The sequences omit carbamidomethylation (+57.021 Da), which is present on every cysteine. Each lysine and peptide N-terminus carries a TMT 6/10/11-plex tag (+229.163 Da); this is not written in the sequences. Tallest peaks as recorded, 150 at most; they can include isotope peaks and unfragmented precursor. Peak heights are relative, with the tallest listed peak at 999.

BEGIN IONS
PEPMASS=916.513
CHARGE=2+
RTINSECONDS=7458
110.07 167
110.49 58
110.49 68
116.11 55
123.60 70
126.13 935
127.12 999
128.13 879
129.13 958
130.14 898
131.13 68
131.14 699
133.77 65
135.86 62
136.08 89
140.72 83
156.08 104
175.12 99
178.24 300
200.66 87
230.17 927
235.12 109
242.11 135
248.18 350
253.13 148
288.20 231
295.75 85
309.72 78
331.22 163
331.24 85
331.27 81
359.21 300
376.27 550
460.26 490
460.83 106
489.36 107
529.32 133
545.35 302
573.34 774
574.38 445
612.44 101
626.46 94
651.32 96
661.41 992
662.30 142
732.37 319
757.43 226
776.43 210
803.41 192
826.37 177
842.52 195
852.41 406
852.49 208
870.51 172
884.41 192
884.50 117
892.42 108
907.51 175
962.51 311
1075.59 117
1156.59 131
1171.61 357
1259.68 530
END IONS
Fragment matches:
m/z 376.27: y1
m/z 574.38: y3
m/z 661.41: y4
m/z 776.43: y5
m/z 962.51: y6
m/z 1075.59: y7
m/z 1259.68: y9
m/z 359.21: b1
m/z 460.26: b2
m/z 573.34: b3
m/z 757.43: b5
m/z 870.51: b6
m/z 1171.61: b8
m/z 331.22: a1
m/z 545.35: a3
m/z 842.52: a6
m/z 907.51: precursor-H2O 2+
m/z 230.17: tag ion
m/z 126.13: tag reporter
m/z 127.12: tag reporter
m/z 128.13: tag reporter
m/z 129.13: tag reporter
m/z 130.14: tag reporter
m/z 131.13: tag reporter
m/z 131.14: tag reporter
Peptide: ETLPSIWDSPTK
Assignment confidence: 99%
Lower-ranked matches: none close
Modifications: only the fixed ones
Monoisotopic mass: 1831.0133 Da
Matched intensity: 71%
Bonds covered: 9 of 11
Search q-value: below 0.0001
Protein match: dolichyl-phosphate beta-glucosyltransferase (ALG5, A0ABI7ZGQ2)
Residues: 54-65
Measured neutral mass: 1831.011 Da

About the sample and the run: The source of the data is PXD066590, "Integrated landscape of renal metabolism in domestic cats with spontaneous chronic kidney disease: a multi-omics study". The analysed material came from Felis catus. Experimental condition: material: kidney cortex. Digestion of the proteins employed trypsin. Note that the instrument was Orbitrap Fusion Lumos.